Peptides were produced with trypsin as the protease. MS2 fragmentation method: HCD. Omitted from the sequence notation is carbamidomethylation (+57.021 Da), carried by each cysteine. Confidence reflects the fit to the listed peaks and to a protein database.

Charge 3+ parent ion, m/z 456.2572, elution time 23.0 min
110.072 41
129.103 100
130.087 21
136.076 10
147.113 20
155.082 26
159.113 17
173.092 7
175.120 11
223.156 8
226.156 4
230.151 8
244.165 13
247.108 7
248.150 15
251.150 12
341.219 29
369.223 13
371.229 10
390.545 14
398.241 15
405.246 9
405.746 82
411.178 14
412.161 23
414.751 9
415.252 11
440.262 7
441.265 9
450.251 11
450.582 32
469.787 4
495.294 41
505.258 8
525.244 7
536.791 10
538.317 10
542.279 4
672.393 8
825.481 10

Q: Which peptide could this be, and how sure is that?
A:
1) QYHLTTKPGPPK	very high, 99%

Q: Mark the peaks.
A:
ion	m/z
imm(H)	110.072
y_1-18	129.103
y_1-17	130.087
imm(Y)	136.076
y_1	147.113
PG internal	155.082
HL-28 internal	223.156
y_2-18	226.156
TK internal	230.151
y_2	244.165
y_5^2+	248.150
HL internal	251.150
y_3	341.219
y_4	398.241
b_3-18	411.178
b_3-17	412.161
precursor-18^3+	450.251
precursor-17^3+	450.582
y_9^2+	469.787
y_5	495.294
b_9-17^2+	505.258
b_4-17	525.244
y_10^2+	538.317
b_4	542.279
y_8	825.481

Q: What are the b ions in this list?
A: b4.

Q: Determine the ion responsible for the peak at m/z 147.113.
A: The ion y_1 accounts for m/z 147.113: the last residue (K), charge 1+.